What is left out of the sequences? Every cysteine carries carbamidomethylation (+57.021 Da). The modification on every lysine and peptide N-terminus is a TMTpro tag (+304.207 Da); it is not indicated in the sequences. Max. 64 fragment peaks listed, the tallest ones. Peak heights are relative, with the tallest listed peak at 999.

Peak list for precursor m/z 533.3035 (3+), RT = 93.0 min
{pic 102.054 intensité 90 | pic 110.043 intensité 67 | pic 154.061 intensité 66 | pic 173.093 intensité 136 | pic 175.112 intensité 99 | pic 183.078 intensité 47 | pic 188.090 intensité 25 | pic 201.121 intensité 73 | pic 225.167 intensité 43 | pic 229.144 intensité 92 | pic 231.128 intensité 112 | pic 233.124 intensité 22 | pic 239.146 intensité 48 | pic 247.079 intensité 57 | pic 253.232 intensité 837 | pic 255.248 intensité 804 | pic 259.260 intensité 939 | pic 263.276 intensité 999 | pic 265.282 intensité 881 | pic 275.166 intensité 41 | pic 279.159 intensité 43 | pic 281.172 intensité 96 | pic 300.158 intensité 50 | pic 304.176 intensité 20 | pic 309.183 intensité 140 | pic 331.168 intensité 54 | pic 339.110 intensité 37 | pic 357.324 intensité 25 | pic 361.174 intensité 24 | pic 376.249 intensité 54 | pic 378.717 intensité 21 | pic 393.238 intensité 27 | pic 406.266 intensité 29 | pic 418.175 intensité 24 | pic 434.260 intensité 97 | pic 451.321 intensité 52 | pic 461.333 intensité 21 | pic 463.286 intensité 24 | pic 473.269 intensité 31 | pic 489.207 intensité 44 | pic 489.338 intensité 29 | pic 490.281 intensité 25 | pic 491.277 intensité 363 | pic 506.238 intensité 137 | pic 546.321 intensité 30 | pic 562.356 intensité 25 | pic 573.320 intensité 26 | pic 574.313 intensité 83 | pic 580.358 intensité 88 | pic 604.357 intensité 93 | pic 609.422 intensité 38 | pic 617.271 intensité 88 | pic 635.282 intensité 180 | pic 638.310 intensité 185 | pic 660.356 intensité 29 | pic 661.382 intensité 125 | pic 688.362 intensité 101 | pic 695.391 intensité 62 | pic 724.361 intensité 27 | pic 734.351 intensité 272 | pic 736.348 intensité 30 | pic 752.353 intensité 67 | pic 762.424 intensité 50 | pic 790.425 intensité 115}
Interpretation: ALDGELDEK (0.90)
Mods: only the fixed ones
Calculated mass: 1596.8856 Da
Share of listed intensity explained: 9%
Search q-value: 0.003
Observed mass: 1596.889 Da
Order not shown by the fragments: none
Ions assigned:
- b_4, 661.382
- b_5, 790.425
- b_3, 604.357
- imm E, 102.054
- y_2, 580.358
- y_3, 695.391
- b_1, 376.249
- y_1, 451.321
- b_2, 489.338
- y_2-H2O, 562.356
- a_2, 461.333
Another precursor seems to contribute: EGM[Oxidation]NIVEAMER (3+, m/z 533.60): b_2 491.277, y_4 506.238, y_5 635.282, b_3 638.310, y_6 734.351, b_4 752.353

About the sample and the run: Sampled organism(s): Cricetulus griseus. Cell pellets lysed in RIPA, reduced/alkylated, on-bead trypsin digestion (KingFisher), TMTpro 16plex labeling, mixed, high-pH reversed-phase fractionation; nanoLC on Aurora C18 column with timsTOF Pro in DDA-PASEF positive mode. Experimental condition: run type: fraction series; strain: CHO-K1 GS; material: cells; extract: tryptic peptides, high pH reversed-phase fraction; fraction: fraction 1. Protein cleavage by trypsin. Tandem mass spectra were obtained on timsTOF Pro.